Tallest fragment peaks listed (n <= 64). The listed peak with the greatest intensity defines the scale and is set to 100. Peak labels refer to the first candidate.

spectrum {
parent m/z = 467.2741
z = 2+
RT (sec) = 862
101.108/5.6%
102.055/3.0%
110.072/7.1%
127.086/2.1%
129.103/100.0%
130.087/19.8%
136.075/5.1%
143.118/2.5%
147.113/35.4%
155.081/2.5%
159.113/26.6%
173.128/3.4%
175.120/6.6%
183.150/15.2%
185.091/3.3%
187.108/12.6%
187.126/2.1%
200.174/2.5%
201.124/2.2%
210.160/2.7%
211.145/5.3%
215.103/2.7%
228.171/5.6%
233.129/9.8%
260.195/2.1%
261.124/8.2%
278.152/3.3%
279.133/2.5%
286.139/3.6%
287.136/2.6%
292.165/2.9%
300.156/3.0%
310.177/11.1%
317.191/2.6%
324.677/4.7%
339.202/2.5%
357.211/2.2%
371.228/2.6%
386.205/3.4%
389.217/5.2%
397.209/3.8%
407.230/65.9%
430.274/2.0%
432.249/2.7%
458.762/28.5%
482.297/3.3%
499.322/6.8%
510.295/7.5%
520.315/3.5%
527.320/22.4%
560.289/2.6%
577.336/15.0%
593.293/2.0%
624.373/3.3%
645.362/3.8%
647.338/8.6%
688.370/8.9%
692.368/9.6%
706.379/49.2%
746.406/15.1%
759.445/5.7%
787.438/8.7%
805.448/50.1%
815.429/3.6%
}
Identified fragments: 101.108 [a1] | 102.055 [imm E] | 129.103 [y1-H2O] | 130.087 [y1-NH3] | 136.075 [imm Y] | 147.113 [y1] | 200.174 [a2] | 210.160 [b2-H2O] | 211.145 [b2-NH3] | 228.171 [b2] | 233.129 [internal-PY-CO] | 261.124 [internal-PY] | 286.139 [internal-VEG] | 292.165 [y2-H2O] | 300.156 [internal-EGL] | 310.177 [y2] | 339.202 [b3-H2O] | 357.211 [b3] | 389.217 [y3-H2O] | 397.209 [b4-NH3] | 407.230 [y3] | 458.762 [parent-NH3(2+)] | 499.322 [a5] | 510.295 [b5-NH3] | 520.315 [y4] | 527.320 [b5] | 577.336 [y5] | 624.373 [b6] | 688.370 [y6-H2O] | 706.379 [y6] | 759.445 [a7] | 787.438 [b7] | 805.448 [y7]
Proposed peptides: {"KVEGLPYK": "99%"}
Modified residues: none
Theoretical neutral mass: 932.5331 Da
Error: +0.6 ppm
Share of listed intensity explained: 76%
Bond coverage: 7 of 7
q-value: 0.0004
Protein match: Cilia- and flagella-associated protein 107 (CFAP107, Q8N1D5)
Position in protein: 73-80
Organism: Homo sapiens

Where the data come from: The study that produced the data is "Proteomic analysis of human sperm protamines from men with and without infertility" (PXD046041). Sample species: Homo sapiens. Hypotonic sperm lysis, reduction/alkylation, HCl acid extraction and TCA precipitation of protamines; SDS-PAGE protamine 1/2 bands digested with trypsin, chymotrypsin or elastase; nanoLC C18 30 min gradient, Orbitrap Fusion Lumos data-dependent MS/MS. Recorded for this sample: material: sperm; extract: acid-extracted protamines, gel bands of protamine 1 and 2. For digestion, trypsin was used. MS instrument: Orbitrap Fusion Lumos.